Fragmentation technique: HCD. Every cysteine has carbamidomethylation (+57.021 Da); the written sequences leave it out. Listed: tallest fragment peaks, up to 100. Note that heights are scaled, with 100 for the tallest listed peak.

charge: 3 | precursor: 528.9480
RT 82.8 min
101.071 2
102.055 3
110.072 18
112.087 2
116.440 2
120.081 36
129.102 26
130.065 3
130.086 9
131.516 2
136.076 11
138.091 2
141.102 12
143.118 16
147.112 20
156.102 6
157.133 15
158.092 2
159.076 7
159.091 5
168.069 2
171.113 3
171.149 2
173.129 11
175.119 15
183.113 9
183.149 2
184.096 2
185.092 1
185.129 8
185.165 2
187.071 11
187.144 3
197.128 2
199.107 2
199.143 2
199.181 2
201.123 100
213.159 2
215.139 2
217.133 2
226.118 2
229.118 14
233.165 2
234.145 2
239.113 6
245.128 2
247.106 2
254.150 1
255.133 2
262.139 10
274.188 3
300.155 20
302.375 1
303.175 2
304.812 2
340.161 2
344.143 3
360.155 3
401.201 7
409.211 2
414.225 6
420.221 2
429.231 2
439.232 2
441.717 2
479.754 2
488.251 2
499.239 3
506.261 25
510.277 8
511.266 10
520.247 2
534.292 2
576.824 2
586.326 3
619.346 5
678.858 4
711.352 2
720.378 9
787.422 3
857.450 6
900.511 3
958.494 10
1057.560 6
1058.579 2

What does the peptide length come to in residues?
14 residues.

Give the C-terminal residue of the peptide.
K, lysine.

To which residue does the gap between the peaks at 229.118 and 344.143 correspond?
Subtraction gives 115.025, which matches the residue mass of aspartate (D) (115.027).

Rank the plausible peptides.
N[Deamidated]LDALVTHTLPFDK - high

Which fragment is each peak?
y(1) = 147.112, y(2) = 262.139, y(3) = 409.211, y(4) = 506.261, y(5) = 619.346, y(6) = 720.378, y(7) = 857.450, y(7)(2+) = 429.231, y(8) = 958.494, y(8)(2+) = 479.754, y(9) = 1057.560, y(12)(2+) = 678.858, b(2) = 229.118, b(3) = 344.143, y(1)-18 = 129.102, y(1)-17 = 130.086, y(4)-18 = 488.251, y(7)-18(2+) = 420.221, y(10)-18(2+) = 576.824, b(7)-17 = 711.352, a(2) = 201.123, AL-28 internal = 157.133, DA-28 internal = 159.076, AL internal = 185.129, LV-28 internal = 185.165, DA internal = 187.071, TL-28 internal = 187.144, TL-18 internal = 197.128, LV internal = 213.159, TL internal = 215.139, PF-28 internal = 217.133, TH internal = 239.113, PF internal = 245.128, LDA internal = 300.155, THT internal = 340.161, PFD internal = 360.155, VTHT internal = 439.232, H immonium = 110.072, F immonium = 120.081

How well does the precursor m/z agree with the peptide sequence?
theoretical_mz=528.9471; error=+1.7 ppm.

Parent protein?
All-trans-retinol dehydrogenase [NAD(+)] ADH4 (ADH4, P08319), residues 347 to 360.